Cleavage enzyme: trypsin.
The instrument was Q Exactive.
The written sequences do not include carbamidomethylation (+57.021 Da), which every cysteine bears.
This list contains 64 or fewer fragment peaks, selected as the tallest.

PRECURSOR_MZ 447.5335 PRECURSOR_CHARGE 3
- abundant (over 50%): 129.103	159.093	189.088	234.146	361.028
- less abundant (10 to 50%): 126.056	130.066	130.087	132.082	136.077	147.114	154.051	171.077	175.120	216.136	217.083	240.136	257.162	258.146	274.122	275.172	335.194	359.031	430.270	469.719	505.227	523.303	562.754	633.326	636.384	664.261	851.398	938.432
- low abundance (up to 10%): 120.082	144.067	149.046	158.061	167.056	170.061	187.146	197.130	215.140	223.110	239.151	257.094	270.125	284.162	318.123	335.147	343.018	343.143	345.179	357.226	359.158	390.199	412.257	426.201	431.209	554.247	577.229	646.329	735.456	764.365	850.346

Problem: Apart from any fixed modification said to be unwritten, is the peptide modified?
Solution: The answer is no.

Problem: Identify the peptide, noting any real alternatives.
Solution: SEWSSMKDDQK (secure, 99%)

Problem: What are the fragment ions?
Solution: 129.103 -> y1-H2O | 130.087 -> y1-NH3 | 147.114 -> y1 | 159.093 -> W immonium | 189.088 -> a2 | 217.083 -> b2 | 257.162 -> y2-H2O | 258.146 -> y2-NH3 | 275.172 -> y2 | 359.158 -> internal-KDD | 390.199 -> y3 | 426.201 -> y7²⁺ | 469.719 -> y8²⁺ | 505.227 -> y4 | 554.247 -> y9-NH3²⁺ | 562.754 -> y9²⁺ | 577.229 -> b5 | 633.326 -> y5 | 764.365 -> y6 | 851.398 -> y7 | 938.432 -> y8

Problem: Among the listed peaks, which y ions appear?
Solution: y1, y2, y3, y4, y5, y6, y7, y8 and y9.

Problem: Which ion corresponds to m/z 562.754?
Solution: The signal at m/z 562.754 corresponds to y9²⁺, namely the last 9 residues (WSSMKDDQK), charge 2+.

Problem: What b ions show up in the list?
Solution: b2 and b5.

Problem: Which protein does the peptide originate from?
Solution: Inosine-5'-monophosphate dehydrogenase 2 (At1g16350, Q9SA34), residues 148 to 158.